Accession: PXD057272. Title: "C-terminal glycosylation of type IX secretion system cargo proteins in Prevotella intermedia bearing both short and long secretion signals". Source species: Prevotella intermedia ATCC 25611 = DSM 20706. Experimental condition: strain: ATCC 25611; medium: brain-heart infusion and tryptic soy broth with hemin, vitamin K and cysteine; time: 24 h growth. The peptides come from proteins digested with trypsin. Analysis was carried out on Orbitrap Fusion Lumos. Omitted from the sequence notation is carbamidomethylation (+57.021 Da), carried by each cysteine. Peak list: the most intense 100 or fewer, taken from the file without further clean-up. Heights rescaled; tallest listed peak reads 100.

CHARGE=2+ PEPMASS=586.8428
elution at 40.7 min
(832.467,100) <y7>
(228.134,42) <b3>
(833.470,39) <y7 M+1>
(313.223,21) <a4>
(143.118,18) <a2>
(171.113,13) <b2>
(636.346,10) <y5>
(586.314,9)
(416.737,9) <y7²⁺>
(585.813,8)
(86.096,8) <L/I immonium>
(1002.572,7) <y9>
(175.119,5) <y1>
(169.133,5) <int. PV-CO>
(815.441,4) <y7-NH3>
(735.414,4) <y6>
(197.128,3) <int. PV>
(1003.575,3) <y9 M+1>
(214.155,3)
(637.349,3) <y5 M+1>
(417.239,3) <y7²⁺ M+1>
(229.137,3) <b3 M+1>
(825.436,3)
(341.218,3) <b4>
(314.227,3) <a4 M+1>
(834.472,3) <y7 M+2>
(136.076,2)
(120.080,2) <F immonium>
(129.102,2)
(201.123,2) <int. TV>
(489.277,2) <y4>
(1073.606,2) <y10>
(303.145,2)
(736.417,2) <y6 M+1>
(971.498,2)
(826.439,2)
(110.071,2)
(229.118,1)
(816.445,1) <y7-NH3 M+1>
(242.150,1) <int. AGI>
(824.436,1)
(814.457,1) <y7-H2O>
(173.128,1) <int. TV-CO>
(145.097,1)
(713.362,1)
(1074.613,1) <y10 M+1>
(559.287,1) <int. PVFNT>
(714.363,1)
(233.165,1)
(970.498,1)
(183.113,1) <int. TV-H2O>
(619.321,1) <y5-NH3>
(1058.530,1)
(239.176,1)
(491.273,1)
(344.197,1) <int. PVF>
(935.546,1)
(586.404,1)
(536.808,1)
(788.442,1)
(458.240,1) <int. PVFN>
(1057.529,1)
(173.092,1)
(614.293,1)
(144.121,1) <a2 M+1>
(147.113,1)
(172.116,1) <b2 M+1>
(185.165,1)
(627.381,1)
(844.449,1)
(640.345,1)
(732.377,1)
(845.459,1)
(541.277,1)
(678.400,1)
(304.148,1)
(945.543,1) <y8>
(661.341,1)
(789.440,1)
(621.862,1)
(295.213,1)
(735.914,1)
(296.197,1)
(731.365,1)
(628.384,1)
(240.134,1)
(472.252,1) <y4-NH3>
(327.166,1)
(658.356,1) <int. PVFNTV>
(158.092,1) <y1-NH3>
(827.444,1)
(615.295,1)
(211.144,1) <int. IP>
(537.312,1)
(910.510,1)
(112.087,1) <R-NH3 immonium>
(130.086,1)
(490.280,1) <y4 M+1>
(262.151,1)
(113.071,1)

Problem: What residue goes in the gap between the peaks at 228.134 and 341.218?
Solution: The distance between the peaks is 113.084, which fits the residue mass of leucine or isoleucine (L/I), 113.084.

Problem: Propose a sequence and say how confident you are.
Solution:
#1 VAGIPVFNTVR, probability 0.99

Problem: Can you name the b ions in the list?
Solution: b2, b3 and b4.